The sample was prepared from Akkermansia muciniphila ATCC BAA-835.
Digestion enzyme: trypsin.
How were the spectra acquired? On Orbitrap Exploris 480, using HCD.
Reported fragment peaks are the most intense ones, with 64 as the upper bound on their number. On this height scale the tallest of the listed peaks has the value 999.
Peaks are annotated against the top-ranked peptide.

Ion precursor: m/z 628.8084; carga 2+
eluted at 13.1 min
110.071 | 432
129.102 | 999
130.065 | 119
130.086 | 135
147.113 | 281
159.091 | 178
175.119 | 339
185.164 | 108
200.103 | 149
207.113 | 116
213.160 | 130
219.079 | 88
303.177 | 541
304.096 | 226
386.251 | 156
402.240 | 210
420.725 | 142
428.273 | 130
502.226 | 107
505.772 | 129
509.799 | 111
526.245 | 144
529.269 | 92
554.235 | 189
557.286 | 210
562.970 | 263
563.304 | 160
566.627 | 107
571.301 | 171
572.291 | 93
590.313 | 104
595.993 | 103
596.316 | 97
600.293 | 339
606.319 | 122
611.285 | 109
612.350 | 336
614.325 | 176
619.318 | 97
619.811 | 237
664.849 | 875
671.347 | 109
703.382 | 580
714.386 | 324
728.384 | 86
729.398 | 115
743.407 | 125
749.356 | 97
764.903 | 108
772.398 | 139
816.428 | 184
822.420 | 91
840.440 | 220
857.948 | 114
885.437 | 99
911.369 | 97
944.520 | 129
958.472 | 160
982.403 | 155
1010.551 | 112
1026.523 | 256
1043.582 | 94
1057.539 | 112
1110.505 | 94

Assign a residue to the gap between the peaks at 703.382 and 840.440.
The interval measures 137.058 and matches histidine (H), residue mass 137.059.

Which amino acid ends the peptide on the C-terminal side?
Residue: lysine (K).

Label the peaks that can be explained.
y1 (147.113), y5 (606.319), y6 (703.382), y7 (840.440), y7²⁺ (420.725), y9 (1010.551), y9²⁺ (505.772), y10²⁺ (571.301), b3 (304.096), b5 (554.235), b8 (911.369), b9 (982.403), b10 (1110.505), y1-H2O (129.102), y1-NH3 (130.086), y7-H2O (822.420), a2 (219.079), a5 (526.245), precursor-H2O²⁺ (619.811), imm(H) (110.071)

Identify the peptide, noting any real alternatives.
DMGLHPMEAKK (secure, 99%)

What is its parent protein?
Tyrosine--tRNA ligase (Amuc_0140, B2ULU0), residues 268 to 278.

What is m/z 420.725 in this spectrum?
m/z 420.725 = y7²⁺; the last 7 residues (HPMEAKK), charge 2+.

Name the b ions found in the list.
b3, b5, b8, b9 and b10.

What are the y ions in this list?
y1, y5, y6, y7, y9 and y10.